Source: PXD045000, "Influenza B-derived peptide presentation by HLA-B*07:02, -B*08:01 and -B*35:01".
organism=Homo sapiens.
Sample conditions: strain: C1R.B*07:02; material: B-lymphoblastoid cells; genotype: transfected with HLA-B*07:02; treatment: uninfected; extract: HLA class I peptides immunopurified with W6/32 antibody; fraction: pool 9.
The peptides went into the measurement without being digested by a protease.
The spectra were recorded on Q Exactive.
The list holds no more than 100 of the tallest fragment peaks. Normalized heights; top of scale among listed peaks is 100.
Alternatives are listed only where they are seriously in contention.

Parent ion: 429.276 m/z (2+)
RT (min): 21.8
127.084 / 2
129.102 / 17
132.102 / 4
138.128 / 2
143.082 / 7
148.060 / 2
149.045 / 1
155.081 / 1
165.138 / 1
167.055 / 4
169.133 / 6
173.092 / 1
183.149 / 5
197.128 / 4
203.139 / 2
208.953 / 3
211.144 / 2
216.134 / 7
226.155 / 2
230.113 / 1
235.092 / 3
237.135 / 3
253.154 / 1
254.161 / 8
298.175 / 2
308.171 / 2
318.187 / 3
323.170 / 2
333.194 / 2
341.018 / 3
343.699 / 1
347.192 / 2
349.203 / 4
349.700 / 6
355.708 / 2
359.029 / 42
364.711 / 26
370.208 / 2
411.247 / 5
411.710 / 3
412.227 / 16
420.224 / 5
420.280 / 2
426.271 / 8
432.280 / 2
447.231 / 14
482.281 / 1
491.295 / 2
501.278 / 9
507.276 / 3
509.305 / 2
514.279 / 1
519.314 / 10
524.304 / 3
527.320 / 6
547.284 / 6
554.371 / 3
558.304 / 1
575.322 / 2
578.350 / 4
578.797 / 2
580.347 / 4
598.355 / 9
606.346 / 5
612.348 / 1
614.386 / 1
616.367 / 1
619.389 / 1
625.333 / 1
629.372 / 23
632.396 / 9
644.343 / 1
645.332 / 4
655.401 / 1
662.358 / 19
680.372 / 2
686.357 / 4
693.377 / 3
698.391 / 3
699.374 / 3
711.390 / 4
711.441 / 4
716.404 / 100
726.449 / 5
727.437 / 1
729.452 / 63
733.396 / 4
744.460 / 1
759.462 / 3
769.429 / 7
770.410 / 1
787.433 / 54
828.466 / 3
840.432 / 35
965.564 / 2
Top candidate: KPLSKTAL (0.99)
Molecular formula: C39H72N10O11 | Theoretical neutral mass: 856.5382 Da | Explained intensity: 17% | Protein match: Eukaryotic translation initiation factor 2A (EIF2A, Q9BY44) | Location: 478-485 | Order not fixed by the main ion series: none
Interpreted peaks:
y1 132.10
y2 203.14
b2 226.16
b4 426.27
y4 432.28
y5 519.31
b5 554.37
y6-H2O 614.39
y6 632.40
y7-H2O 711.44
b7 726.45
y7 729.45